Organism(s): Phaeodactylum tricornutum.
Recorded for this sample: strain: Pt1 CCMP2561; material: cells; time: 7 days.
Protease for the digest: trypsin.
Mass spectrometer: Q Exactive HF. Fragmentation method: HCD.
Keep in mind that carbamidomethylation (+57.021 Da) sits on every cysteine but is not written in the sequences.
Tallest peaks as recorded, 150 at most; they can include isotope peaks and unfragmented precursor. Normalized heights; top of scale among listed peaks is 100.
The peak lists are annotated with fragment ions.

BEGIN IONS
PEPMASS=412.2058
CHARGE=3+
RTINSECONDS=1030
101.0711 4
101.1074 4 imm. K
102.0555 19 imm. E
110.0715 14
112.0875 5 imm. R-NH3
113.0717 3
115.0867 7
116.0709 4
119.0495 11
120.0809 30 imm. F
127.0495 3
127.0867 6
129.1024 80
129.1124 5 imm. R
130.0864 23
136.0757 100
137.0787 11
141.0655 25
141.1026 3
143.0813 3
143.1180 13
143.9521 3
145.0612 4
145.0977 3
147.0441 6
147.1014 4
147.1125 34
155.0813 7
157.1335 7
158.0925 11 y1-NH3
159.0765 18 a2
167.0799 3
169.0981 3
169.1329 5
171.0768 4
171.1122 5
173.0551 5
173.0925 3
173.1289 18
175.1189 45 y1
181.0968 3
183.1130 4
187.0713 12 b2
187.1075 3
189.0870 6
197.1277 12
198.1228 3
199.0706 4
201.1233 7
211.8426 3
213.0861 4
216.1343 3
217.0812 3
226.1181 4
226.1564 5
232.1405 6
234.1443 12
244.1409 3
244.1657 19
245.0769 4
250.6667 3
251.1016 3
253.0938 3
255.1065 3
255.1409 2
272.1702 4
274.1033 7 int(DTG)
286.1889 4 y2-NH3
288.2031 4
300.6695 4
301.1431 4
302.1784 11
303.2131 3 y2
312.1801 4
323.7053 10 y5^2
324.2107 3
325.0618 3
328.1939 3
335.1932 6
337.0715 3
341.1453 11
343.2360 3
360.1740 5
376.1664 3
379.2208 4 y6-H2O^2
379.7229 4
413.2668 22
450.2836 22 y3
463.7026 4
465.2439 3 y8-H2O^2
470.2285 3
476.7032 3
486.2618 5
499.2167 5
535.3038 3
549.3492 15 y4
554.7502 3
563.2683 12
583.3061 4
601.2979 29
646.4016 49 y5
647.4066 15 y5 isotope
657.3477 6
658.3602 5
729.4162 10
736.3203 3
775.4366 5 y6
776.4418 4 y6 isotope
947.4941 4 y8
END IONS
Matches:
1. ADTGDEPVFKR [0.99]
Mods: none
Monoisotopic mass: 1233.5990 Da
Precursor mass error: -2.7 ppm
Intensity explained: 28%
Backbone bonds with an ion: 8 of 10
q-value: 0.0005
Protein match: Uncharacterized protein (PTTT1_LOCUS21643, A0A8J9TC87)
Protein's organism: Phaeodactylum tricornutum